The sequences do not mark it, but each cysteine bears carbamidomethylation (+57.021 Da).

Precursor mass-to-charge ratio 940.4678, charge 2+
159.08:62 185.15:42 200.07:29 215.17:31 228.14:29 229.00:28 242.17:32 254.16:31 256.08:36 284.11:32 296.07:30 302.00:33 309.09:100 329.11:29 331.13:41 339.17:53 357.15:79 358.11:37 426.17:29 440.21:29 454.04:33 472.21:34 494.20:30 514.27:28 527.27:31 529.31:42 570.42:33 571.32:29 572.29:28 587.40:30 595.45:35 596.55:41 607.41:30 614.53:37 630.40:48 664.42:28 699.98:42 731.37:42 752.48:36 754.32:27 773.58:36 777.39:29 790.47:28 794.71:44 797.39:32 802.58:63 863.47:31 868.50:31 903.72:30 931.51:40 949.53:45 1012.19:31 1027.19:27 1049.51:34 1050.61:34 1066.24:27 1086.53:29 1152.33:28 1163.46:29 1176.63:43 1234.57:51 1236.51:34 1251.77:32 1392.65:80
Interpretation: WSTISENLFATTGYPGK[Label:13C(6)15N(2)] (almost certain)
Precursor mass error: -1.7 ppm
Explained intensity: 25%
Protein: Nucleoporin Nup37 (NUP37, Q8NFH4)
Residues: 259-275
Taxon: Homo sapiens
Observed mass: 1878.921 Da
Stretches of unproven order: W1-I4, S5-E6, N7-L8, P15-K17
Interpreted peaks: y3 (309.09) | b3-H2O (357.15) | y4 (472.21) | y5 (529.31) | y6 (630.40) | y7 (731.37) | a7 (790.47) | y8 (802.58) | y9 (949.53) | y11 (1176.63) | y13 (1392.65)

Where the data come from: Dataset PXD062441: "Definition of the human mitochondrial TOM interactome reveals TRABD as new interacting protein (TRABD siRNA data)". The origin of the sample is Homo sapiens. The study maps the human mitochondrial TOM complex interactome and identifies TRABD as a new interactor. In this dataset, HEK293 cells were treated with TRABD siRNA or non-targeting siRNA, SILAC labelled, and lysates were mixed to measure the effect of TRABD knockdown on the cellular proteome, in four biological replicates with a label switch. The enzyme used for digestion was trypsin. Setup: Orbitrap Ascend, HCD. The fragment scans are low resolution (about ±0.5 m/z).